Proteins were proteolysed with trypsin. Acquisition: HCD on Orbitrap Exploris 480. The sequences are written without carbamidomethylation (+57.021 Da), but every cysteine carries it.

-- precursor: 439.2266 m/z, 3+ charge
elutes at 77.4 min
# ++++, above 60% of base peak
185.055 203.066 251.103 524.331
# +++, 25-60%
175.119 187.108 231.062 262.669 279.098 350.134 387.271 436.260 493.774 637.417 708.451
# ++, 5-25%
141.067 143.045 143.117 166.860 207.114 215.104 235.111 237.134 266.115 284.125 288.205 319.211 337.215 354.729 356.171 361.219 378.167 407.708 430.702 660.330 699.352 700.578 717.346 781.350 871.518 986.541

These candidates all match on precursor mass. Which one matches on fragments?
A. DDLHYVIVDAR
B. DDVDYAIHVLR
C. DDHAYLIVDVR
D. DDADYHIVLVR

DDVDYAIHVLR, option B. Count of matched b and y ions: 2 for A, 14 for B, 2 for C and 3 for D.

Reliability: 0.99
Ion assignments:
m/z 524.331: y4
m/z 251.103: int. DY-CO
m/z 203.066: a2
m/z 708.451: y6
m/z 262.669: y4^2
m/z 231.062: b2
m/z 637.417: y5
m/z 493.774: y8^2
m/z 279.098: int. DY
m/z 350.134: int. DYA
m/z 436.260: y7^2
m/z 187.108: int. DV-CO
m/z 175.119: y1
m/z 387.271: y3
m/z 986.541: y8
m/z 354.729: y6^2
m/z 319.211: y5^2
m/z 871.518: y7
m/z 288.205: y2
m/z 215.104: int. DV
m/z 378.167: int. VDY
m/z 237.134: int. HV